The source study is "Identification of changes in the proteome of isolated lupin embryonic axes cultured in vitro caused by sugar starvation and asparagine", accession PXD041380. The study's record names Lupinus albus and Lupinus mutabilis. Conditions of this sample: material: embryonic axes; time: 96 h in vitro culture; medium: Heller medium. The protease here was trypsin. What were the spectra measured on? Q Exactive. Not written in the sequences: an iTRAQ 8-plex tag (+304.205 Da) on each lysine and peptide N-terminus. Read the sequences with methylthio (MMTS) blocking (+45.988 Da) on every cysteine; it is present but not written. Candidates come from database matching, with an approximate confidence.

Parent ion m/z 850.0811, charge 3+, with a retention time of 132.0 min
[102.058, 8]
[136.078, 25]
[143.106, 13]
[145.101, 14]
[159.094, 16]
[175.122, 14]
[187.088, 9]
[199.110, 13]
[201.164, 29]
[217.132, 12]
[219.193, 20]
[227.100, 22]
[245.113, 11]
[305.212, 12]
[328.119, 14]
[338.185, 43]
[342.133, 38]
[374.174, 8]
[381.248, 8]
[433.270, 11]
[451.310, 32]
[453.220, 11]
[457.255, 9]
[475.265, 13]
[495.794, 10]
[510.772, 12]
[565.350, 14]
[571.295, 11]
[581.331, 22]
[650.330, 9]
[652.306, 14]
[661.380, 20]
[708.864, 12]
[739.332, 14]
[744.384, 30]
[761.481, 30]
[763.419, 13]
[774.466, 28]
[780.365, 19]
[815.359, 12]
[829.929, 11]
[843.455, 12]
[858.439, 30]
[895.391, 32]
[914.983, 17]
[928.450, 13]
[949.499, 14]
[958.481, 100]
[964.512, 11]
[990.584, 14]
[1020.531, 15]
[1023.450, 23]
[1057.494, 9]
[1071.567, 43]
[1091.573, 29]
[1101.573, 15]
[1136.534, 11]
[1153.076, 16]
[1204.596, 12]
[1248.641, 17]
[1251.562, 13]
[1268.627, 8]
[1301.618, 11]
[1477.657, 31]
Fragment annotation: {"y(1) +R": 175.122, "y(2) +Y": 338.185, "y(5) +AQD": 652.306, "y(6) +Q": 780.365, "y(7) +D": 895.391, "y(8) +Q": 1023.450, "y(9) +L": 1136.534, "y(10) +D": 1251.562, "y(12) +PE": 1477.657, "y(12)(2+)": 739.332, "b(3) +FEY": 744.384, "b(4) +V": 843.455, "b(5) +D": 958.481, "b(6) +I": 1071.567, "int PED": 342.133, "Imm-Y": 136.078, "intact tag": 305.212}
Matches:
1) FEYVDIPEDLQDQAQDYR (0.99)
Modifications: only the fixed ones
Monoisotopic mass: 2547.2072 Da
Explained intensity: 40%
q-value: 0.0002
Measured neutral mass: 2547.221 Da
Order taken from the database: F1-Y3, P7-E8, A14-D16